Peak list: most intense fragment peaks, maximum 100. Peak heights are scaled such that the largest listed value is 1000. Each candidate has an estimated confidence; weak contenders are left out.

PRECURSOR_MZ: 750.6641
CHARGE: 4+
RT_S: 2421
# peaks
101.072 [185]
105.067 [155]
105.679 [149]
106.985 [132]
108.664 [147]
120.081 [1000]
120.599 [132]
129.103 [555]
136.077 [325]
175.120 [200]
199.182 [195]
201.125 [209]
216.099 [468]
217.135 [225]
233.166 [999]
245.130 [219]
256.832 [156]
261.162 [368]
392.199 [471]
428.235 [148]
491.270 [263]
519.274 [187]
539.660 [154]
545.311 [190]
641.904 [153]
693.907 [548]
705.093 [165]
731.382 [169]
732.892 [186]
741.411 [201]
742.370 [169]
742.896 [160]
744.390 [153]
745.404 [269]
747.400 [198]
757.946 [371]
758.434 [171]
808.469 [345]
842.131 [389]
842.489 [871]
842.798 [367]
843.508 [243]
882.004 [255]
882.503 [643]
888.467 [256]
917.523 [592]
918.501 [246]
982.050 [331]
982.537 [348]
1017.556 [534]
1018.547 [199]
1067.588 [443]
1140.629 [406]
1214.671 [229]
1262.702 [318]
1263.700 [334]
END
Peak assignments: y1 = 175.12; y12^2 = 693.91; y14^2 = 757.95; y15^2 = 808.47; y16^2 = 882.00; y17^2 = 917.52; y18^2 = 982.05; y19^2 = 1017.56; y21^2 = 1140.63; y23^2 = 1262.70; y23^3 = 842.13; b2 = 261.16; a2 = 233.17; int PFF = 392.20; int PFFV = 491.27; int PGKYV = 545.31; immonium Q = 101.07; immonium F = 120.08; immonium Y = 136.08
ID: FLSQPFFVAEAFTGAPGKYVPLKESIR (strong)
PTMs: none
Molecular formula: C144H215N33O37
Calculated monoisotopic mass: 2998.5957 Da
Error: +10.5 ppm
Matched intensity: 46%
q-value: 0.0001
Source protein: ATP synthase subunit beta (atpD, A0A8S0XAE2)
Position in protein: 403-429
Species: Acididesulfobacillus acetoxydans
Observed mass: 2998.627 Da

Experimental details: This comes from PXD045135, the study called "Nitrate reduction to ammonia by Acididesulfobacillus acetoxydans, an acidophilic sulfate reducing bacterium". The sample under study is from Acididesulfobacillus acetoxydans. Sample details: strain: DSM 29876; material: cells; medium: anoxic basal medium with glycerol and yeast extract; time: mid-exponential phase; treatment: sulfate as electron acceptor (20 mM sulfate). enzyme=trypsin. Data were collected with HCD fragmentation on Orbitrap Exploris 480.